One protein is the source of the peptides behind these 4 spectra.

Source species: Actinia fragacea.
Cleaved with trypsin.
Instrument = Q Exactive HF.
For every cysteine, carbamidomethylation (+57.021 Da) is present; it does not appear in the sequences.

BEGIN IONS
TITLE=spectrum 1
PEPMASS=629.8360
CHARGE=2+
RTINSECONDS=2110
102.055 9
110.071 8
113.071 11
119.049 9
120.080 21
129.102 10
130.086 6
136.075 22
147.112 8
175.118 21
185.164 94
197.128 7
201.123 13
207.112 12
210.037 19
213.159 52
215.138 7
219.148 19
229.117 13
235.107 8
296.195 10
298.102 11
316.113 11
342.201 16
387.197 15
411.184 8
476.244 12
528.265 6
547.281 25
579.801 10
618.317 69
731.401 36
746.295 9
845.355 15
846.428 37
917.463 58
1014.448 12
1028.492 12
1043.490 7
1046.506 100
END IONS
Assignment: LVEADIAATAER (confidence 99%)
Peak identities:
imm. E 102.055
y1 175.118
a2 185.164
VE-CO internal 201.123
b2 213.159
VE internal 229.117
EAD-H2O internal 298.102
EAD internal 316.113
b3 342.201
y4 476.244
b5 528.265
y5 547.281
y6 618.317
y7 731.401
y8 846.428
y9 917.463
y10-H2O 1028.492
y10 1046.506

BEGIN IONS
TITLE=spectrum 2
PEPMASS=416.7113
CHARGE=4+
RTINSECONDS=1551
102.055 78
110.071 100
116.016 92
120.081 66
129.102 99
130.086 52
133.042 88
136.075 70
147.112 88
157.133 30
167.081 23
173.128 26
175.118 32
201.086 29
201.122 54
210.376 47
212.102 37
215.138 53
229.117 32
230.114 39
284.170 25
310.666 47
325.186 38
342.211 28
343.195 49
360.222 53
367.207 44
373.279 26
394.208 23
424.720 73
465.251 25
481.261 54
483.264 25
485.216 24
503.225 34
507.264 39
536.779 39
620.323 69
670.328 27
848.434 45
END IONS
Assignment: QTLCAEIDIHQAHK (confidence 99%)
Peak identities:
imm. E 102.055
imm. H 110.071
y1-H2O 129.102
y1-NH3 130.086
imm. C(cam) 133.042
y1 147.112
AE internal 201.086
ID-CO internal 201.122
b2-H2O 212.102
TL internal 215.138
ID internal 229.117
b2 230.114
y2 284.170
y5^2 310.666
b3-H2O 325.186
b3 343.195
y6^2 367.207
y7^2 424.720
y4-H2O 465.251
y8^2 481.261
y4 483.264
b4-H2O 485.216
b4 503.225
y9-H2O^2 536.779
y5 620.323
y7 848.434

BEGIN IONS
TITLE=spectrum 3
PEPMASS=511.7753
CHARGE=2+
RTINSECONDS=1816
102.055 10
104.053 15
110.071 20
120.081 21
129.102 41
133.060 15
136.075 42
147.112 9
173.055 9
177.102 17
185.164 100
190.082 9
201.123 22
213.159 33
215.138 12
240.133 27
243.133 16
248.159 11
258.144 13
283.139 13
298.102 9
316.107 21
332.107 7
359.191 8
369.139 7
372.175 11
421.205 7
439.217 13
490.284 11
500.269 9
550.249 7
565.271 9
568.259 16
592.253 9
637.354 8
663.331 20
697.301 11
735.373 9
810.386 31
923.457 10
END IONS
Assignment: VILEEKYE (confidence 99%)
Peak identities:
imm. E 102.055
imm. Y 136.075
a2 185.164
b2 213.159
LEE internal 372.175
y3-H2O 421.205
y3 439.217
LEEK internal 500.269
y4-H2O 550.249
y4 568.259
y5 697.301
y6 810.386

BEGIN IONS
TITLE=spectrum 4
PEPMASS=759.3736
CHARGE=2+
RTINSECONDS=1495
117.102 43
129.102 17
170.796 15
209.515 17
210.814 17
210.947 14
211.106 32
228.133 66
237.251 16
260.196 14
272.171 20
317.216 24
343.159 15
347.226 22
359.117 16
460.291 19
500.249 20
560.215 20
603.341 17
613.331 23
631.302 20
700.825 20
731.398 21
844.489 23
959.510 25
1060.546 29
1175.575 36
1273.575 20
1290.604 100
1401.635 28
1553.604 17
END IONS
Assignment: VQDDTDLQQQSLK (confidence 99%)
Peak identities:
y1-H2O 129.102
b2-NH3 211.106
b2 228.133
y2 260.196
b3 343.159
y3 347.226
QDD internal 359.117
y5 603.341
y12-H2O^2 700.825
y6 731.398
y7 844.489
y8 959.510
y9 1060.546
y10 1175.575
y11-NH3 1273.575
y11 1290.604
y12-NH3 1401.635

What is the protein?
Spectrin beta chain (LOC116290061, A0A6P8HCV3, Actinia tenebrosa).